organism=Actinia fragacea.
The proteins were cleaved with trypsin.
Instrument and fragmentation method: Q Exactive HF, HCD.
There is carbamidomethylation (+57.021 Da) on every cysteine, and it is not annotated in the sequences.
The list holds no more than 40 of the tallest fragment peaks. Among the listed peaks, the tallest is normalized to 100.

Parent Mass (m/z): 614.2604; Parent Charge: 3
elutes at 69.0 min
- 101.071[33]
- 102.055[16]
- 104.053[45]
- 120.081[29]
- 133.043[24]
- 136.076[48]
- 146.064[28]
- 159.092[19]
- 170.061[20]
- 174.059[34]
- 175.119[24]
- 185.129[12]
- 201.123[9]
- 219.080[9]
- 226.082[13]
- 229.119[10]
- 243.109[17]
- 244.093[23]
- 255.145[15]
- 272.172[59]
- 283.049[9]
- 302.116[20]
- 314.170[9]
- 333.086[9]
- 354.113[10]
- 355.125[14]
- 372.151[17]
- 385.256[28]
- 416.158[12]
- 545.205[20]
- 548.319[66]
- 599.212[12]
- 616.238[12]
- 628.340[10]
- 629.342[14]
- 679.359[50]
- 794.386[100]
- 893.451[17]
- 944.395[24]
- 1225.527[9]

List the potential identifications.
[Acetyl]-MQNEAGDCVDMYIPR
Estimated probability: 99%

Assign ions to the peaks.
794.39: y6
548.32: y4
272.17: y2
679.36: y5
136.08: imm(Y)
104.05: imm(M)
174.06: b1
101.07: imm(Q)
385.26: y3
146.06: a1
133.04: imm(C(cam))
175.12: y1
244.09: internal-NE
545.21: b4
302.12: b2
372.15: internal-QNE
893.45: y7
243.11: internal-QN
102.06: imm(E)
255.15: y2-NH3
226.08: internal-NE-H2O
416.16: b3
599.21: b5-NH3
616.24: b5
1225.53: y10
333.09: internal-GDC

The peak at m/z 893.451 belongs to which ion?
The m/z 893.451 peak is y7, meaning the last 7 residues (VDMYIPR), charge 1+.